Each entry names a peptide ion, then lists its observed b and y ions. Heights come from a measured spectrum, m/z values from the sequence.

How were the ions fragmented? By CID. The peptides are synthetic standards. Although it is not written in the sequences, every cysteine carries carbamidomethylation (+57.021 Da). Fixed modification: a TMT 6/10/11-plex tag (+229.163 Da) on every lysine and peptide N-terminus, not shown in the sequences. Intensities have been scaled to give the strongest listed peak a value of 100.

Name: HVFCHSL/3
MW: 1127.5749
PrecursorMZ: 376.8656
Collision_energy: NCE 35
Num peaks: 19
110.071 4 Imm-H
132.102 5 y1
184.118 11 b1++
219.134 45 y2
233.652 16 b2++
307.187 13 b3++
332.150 15 y5++
356.193 9 y3
367.229 100 b1
381.684 4 y6++
387.202 7 b4++
455.731 76 b5++
466.298 29 b2
499.247 39 b6++
516.224 31 y4
613.366 8 b3
663.292 28 y5
762.360 3 y6
773.397 12 b4

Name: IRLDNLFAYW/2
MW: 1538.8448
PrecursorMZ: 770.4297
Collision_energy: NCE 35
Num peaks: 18
343.254 1 b1
368.160 11 y2
421.258 4 b5++
477.800 6 b6++
499.355 2 b2
551.335 28 b7++
586.853 83 b8++
612.439 3 b3
668.385 100 b9++
699.350 2 y5
727.466 20 b4
813.393 2 y6
841.509 2 b5
954.593 6 b6
1101.662 12 b7
1172.699 32 b8
1197.605 1 y9
1335.762 9 b9

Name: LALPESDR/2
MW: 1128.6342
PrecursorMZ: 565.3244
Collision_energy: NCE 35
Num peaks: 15
175.119 44 y1
290.146 2 y2
343.254 29 b1
358.682 2 y6++
377.178 73 y3
414.291 37 b2
506.221 10 y4
527.375 100 b3
603.273 41 y5
624.428 4 b4
716.357 19 y6
753.471 96 b5
787.394 49 y7
840.503 5 b6
955.530 77 b7

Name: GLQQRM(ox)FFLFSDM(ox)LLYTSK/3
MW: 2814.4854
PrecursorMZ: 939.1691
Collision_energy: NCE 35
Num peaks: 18
376.276 25 y1
463.308 25 y2
564.355 50 y3
683.879 12 b9++
725.378 12 y10++
727.419 100 y4
757.413 12 b10++
800.929 12 b11++
840.503 50 y5
858.443 62 b12++
953.587 25 y6
988.502 50 b14++
1045.044 75 b15++
1080.557 12 y15++
1100.622 25 y7
1126.576 38 b16++
1177.100 12 b17++
1220.616 12 b18++